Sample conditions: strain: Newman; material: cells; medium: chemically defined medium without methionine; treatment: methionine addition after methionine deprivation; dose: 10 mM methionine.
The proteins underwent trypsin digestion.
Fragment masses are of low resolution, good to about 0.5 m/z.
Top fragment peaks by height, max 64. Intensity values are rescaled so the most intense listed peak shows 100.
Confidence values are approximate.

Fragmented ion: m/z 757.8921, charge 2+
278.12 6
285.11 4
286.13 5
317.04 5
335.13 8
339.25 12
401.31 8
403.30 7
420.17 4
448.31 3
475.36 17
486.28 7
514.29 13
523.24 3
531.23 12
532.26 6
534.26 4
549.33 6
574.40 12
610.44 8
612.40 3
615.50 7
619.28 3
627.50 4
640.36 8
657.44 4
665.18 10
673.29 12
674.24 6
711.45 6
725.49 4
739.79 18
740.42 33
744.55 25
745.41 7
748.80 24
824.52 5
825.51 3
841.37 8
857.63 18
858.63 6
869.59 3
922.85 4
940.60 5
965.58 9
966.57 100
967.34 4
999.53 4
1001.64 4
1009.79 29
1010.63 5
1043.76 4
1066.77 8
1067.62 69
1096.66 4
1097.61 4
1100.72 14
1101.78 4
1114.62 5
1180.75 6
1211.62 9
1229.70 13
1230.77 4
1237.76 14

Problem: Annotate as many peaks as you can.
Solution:
966.57	y8
1067.62	y9
748.80	parent-H2O 2+
1237.76	y11
514.29	y4
1229.70	b11
531.23	b5-H2O
1211.62	b11-H2O
335.13	b3
401.31	y3
549.33	b5
278.12	b2
1180.75	y10
286.13	y2
1114.62	b10
627.50	y5
1096.66	b10-H2O
1230.77	b11 M+1
1001.64	b9
448.31	b4
869.59	y7

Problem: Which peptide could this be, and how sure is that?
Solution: YNGLTPNQIIDMK(+8.01) (prob. 0.99)

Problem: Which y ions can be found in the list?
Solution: y2, y3, y4, y5, y7, y8, y9, y10 and y11.